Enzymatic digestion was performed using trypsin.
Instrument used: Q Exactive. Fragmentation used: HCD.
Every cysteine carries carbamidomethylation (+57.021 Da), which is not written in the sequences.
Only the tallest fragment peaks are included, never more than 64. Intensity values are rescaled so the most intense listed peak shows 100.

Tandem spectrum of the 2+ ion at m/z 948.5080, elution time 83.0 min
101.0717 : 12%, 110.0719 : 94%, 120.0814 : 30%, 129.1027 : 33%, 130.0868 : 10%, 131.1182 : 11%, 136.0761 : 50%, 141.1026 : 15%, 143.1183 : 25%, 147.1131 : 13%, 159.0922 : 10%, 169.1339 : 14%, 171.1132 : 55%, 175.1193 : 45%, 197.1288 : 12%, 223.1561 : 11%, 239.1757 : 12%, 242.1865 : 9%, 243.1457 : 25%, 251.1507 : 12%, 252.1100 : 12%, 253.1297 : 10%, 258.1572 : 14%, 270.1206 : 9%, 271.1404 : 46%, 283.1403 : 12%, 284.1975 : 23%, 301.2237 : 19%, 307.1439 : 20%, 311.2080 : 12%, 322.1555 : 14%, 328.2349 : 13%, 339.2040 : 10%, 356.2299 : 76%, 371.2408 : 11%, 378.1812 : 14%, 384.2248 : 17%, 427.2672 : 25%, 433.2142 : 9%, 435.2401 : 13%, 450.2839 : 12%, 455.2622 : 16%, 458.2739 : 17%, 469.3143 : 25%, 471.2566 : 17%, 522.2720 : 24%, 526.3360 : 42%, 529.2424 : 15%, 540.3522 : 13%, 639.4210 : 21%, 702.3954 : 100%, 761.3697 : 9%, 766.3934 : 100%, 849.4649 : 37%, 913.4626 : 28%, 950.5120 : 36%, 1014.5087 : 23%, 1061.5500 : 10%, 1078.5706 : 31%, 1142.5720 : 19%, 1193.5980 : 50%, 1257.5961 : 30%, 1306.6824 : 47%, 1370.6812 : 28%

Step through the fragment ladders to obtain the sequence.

The neutral mass of the precursor (m/z 948.5080, 2+) is 1895.001 Da.

Stepping through the y ions from the C-terminus, beginning from water plus a proton (19.018):
y1 175.1193: +156.1015 = R
y2 322.1555: +147.0362 = M(+15.99)
y3 435.2401: +113.0846 = L/I
y4 522.2720: +87.0319 = S
y6 766.3934: +244.1214 = possibly F + P, or L/I + M (order not shown)
y7 913.4626: +147.0692 = F
y8 1014.5087: +101.0461 = T
y9 1142.5720: +128.0633 = Q
y10 1257.5961: +115.0241 = D
y11 1370.6812: +113.0851 = L/I
Subtracting the last y ion from MH+: 525.33 = an unresolved gap

In the b series, reading runs from the N-terminus and begins at a proton (1.007):
b2 171.1132: +170.1059 = possibly A + V, or G + L/I (order not shown)
b3 284.1975: +113.0843 = L/I
b(n) 526.3360: +242.1385 = possibly E + L/I, or K + N (order not shown)
b(n) 639.4210: +113.0850 = L/I

What the steps support is [170.1059 Da]L[242.1385 Da]LDQTF[244.1214 Da]SLM(ox)R; they leave the rest open. Each L may be isoleucine.

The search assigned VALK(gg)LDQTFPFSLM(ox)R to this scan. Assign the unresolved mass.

VA weighs 170.106, for the gap of 170.1059.
K(gg) weighs 242.138, for the gap of 242.1385.
PF weighs 244.121, for the gap of 244.1214.
The whole peptide comes to 1894.998 Da, against 1895.001 measured.

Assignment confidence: 99%
Annotation:
m/z 101.07: imm(Q)
m/z 120.08: imm(F)
m/z 143.12: a2
m/z 171.11: b2
m/z 175.12: y1
m/z 258.16: y2-CH4SO
m/z 284.20: b3
m/z 322.16: y2
m/z 371.24: y3-CH4SO
m/z 427.27: internal ALK(gg)
m/z 435.24: y3
m/z 458.27: y4-CH4SO
m/z 469.31: internal LK(gg)L
m/z 471.26: internal K(gg)LD
m/z 522.27: y4
m/z 526.34: b4
m/z 540.35: internal ALK(gg)L
m/z 639.42: b5
m/z 702.40: y6-CH4SO
m/z 766.39: y6
m/z 849.46: y7-CH4SO
m/z 913.46: y7
m/z 950.51: y8-CH4SO
m/z 1014.51: y8
m/z 1078.57: y9-CH4SO
m/z 1142.57: y9
m/z 1193.60: y10-CH4SO
m/z 1257.60: y10
m/z 1306.68: y11-CH4SO
m/z 1370.68: y11